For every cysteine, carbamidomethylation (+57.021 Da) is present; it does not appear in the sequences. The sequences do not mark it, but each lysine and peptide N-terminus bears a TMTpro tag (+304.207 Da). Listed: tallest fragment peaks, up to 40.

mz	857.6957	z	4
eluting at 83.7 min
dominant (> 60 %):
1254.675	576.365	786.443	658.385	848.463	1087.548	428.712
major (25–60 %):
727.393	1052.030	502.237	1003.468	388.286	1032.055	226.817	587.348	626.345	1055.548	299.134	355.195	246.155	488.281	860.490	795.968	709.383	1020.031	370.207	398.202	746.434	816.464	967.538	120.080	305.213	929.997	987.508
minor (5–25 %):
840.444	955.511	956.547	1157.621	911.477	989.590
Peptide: ASYTM(+15.99)EFLKYDEAPSNVAQAVIEAR
Reliability: 0.99
Modifications: oxidation on M5
Elemental formula: C140[13C]14H241N33[15N]4O48S
Bond coverage: 15 of 24
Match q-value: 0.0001
Order not fixed by the main ion series: A1-Y3, M5-E6, F7-K9, S15-N16, V17-A18, I22-E23, A24-R25
Explained peaks:
y12: 1254.68
y7: 786.44
y6: 658.39
b9++: 848.46
b13++: 1087.55
b4: 727.39
b12++: 1052.03
b6: 1003.47
y5: 587.35
b3: 626.35
int. PSN: 299.13
y2: 246.16
y4: 488.28
b4-H2O: 709.38
int. VAQA: 370.21
int. PSNV: 398.20
immonium F: 120.08
cleaved tag: 305.21
b10++: 930.00
b11++: 987.51
int. KYDE: 840.44
y9: 956.55
y11: 1157.62

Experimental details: Proteins were subjected to digestion with trypsin. Run on Orbitrap Fusion Lumos.